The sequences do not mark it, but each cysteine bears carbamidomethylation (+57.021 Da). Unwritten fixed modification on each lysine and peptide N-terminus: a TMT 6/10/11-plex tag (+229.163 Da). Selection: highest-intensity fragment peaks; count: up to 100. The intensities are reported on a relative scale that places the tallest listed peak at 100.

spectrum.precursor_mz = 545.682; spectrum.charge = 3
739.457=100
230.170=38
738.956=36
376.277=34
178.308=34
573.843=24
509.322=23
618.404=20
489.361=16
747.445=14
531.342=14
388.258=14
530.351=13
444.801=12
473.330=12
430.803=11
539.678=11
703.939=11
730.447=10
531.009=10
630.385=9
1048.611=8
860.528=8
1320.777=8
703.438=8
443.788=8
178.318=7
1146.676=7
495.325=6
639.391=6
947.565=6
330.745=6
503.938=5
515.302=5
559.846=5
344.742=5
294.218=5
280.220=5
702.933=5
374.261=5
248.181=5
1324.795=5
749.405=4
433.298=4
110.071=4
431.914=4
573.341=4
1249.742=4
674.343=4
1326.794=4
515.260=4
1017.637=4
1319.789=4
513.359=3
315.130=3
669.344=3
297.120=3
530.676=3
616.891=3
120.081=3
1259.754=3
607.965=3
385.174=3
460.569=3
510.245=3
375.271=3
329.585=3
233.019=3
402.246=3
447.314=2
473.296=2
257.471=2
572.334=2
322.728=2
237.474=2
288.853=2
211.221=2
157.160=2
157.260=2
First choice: KTSLEELK (confidence 0.50) or KTSIEEIK (confidence 0.50)
The sequence fits with Ile and with Leu.
Matched peaks for the leading candidate:
- 230.170: tag ion
- 294.218: b1²⁺
- 344.742: b2²⁺
- 376.277: y1
- 388.258: b3²⁺
- 444.801: b4²⁺
- 489.361: y2
- 509.322: b5²⁺
- 539.678: prec-H2O³⁺
- 573.843: b6²⁺
- 618.404: y3
- 630.385: b7²⁺
- 747.445: y4
- 860.528: y5
- 947.565: y6
- 1017.637: b5
- 1048.611: y7
- 1146.676: b6
- 1259.754: b7

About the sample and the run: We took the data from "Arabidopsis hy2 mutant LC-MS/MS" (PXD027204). Origin (species): Arabidopsis thaliana. Sample conditions: strain: Col-4; material: seedlings; genotype: wild type; medium: half-strength Murashige and Skoog, 1% sucrose, agar; fraction: 5. The digestion used trypsin. Spectra were acquired by HCD fragmentation; the instrument was Orbitrap Fusion Lumos.